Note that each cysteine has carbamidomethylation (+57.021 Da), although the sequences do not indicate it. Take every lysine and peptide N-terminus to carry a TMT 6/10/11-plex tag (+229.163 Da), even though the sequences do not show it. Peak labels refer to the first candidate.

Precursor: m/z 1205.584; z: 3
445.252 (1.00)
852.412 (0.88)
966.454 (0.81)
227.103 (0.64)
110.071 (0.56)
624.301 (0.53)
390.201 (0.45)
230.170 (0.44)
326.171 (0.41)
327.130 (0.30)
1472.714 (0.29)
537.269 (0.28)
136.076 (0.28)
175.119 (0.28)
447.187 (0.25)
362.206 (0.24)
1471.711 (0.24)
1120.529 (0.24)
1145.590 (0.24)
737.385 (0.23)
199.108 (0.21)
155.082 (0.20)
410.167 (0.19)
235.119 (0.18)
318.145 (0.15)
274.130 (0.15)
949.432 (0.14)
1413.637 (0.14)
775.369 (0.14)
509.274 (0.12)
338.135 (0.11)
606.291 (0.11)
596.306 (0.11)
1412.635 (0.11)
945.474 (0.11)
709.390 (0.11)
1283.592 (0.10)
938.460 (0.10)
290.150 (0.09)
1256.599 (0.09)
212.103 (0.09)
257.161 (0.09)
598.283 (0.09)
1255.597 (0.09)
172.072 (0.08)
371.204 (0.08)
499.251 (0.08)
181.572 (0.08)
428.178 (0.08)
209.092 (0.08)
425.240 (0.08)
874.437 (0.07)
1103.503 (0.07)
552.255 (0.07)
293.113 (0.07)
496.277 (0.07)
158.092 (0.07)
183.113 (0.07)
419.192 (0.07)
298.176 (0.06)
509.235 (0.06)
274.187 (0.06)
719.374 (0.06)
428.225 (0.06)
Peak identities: 175.119 -> y1 +R, 274.187 -> y2 +V, 445.252 -> y4 +GN, 775.369 -> y8, 874.437 -> y9 +V, 945.474 -> y10 +A, 1145.590 -> y12 +TV, 1471.711 -> y16, 390.201 -> b1 +C, 537.269 -> b2 +F, 624.301 -> b3 +S, 737.385 -> b4 +I, 852.412 -> b5 +D, 966.454 -> b6 +N, 1120.529 -> b8 +PG, 1283.592 -> b9 +Y, 1412.635 -> b10 +E, 158.092 -> y1-17, 257.161 -> y2-17, 371.204 -> y3-17, 428.225 -> y4-17, 606.291 -> b3-18, 719.374 -> b4-18, 949.432 -> b6-17, 1103.503 -> b8-17, 362.206 -> a1, 509.274 -> a2, 596.306 -> a3, 709.390 -> a4, 938.460 -> a6, 1255.597 -> a9, 155.082 -> int. PG, 172.072 -> int. GN, 199.108 -> int. EP-28, 209.092 -> int. EP-18, 212.103 -> int. NP, 227.103 -> int. EP, 235.119 -> int. HP, 293.113 -> int. YE, 318.145 -> int. PGY, 326.171 -> int. PEV, 327.130 -> int. DNP, 425.240 -> int. PEVV, 428.178 -> int. PGGDT, 447.187 -> int. PGYE, 496.277 -> int. PEVVA, 110.071 -> Imm-H, 136.076 -> Imm-Y, 230.170 -> intact tag, 1256.599 -> a9 13C, 1413.637 -> b10 13C, 1472.714 -> y16 13C
Peptide call: CFSIDNPGYEPEVVAVHPGGDTVAVGGTDGNVR
Confidence: firm
Mods: only the fixed ones | Chemical formula: C153[13C]4H241N42[15N]O53S | Explained intensity: 91% | Bond coverage: 17 of 32 | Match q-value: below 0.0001 | From protein: WD repeat-containing protein 1 (Wdr1, O88342) | Neutral mass: 3613.730 Da | Order taken from the database: P7-G8, P11-H17, P18-D21, T22-V23, G26-D29, G30-N31

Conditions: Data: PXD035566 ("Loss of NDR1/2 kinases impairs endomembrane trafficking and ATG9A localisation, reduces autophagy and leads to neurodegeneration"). Sample species: Mus musculus. Conditions of this sample: strain: C57BL/6J background; material: hippocampus; time: postnatal day 20; extract: total proteome (phospho-enrichment flow-through), high-pH reversed-phase fraction; tmt mix: 5 control and 5 Ndr1/2 double knockout hippocampi; fraction: high-pH fraction 4. The protein sample was treated with trypsin for digestion. Instrument and fragmentation method: Orbitrap Eclipse, HCD.